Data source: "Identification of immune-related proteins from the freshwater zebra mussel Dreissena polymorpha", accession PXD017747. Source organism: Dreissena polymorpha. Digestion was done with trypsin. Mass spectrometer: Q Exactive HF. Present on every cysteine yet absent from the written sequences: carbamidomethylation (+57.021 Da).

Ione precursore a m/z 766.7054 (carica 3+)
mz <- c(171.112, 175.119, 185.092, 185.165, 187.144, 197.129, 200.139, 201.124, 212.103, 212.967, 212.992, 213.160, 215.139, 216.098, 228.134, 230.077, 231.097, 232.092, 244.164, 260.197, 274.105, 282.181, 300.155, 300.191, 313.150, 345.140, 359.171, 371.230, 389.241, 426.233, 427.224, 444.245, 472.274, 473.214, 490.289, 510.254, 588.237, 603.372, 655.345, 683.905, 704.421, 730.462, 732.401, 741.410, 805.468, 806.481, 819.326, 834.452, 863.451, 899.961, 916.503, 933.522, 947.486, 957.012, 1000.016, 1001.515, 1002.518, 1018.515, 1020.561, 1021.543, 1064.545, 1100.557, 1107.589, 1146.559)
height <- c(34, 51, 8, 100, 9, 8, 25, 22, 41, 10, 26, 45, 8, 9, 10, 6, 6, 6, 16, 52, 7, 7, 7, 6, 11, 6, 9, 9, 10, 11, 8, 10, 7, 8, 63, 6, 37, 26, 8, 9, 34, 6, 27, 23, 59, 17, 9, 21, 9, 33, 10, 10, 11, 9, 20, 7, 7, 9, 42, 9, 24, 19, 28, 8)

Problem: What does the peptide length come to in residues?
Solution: Residue count: 21.

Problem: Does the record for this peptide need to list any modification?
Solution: No, none to report.

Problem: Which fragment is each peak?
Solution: y2 = 260.20 | y3 = 389.24 | y4 = 490.29 | y5 = 603.37 | y6 = 704.42 | y7 = 805.47 | y8 = 933.52 | y9 = 1020.56 | y10 = 1107.59 | b2 = 213.16 | b3 = 300.19 | b5 = 444.25 | b7 = 655.35 | y3-H2O = 371.23 | y4-H2O = 472.27 | y8-NH3 = 916.50 | b3-H2O = 282.18 | b5-H2O = 426.23 | a2 = 185.17 | int SP = 185.09 | int TI-CO = 187.14 | int TI-H2O = 197.13 | int LS = 201.12 | int PN = 212.10 | int TI = 215.14 | int SQ = 216.10 | int ND = 230.08 | int TE = 231.10 | int SGS = 232.09 | int PNF = 359.17 | int PNFN = 473.21

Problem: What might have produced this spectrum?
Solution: VLSGSPNFNDCSSQTTITELK 99%

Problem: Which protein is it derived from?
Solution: C1q domain-containing protein (DPMN_163973, A0A9D4EUZ5), residues 354 to 374 (not unique: other genes encoding it, 1).

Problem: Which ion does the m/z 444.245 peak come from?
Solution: At m/z 444.245: b5, corresponding to the first 5 residues (VLSGS), charge 1+.

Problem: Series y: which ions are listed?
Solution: y2, y3, y4, y5, y6, y7, y8, y9 and y10.

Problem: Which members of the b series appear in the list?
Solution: b2, b3, b5 and b7.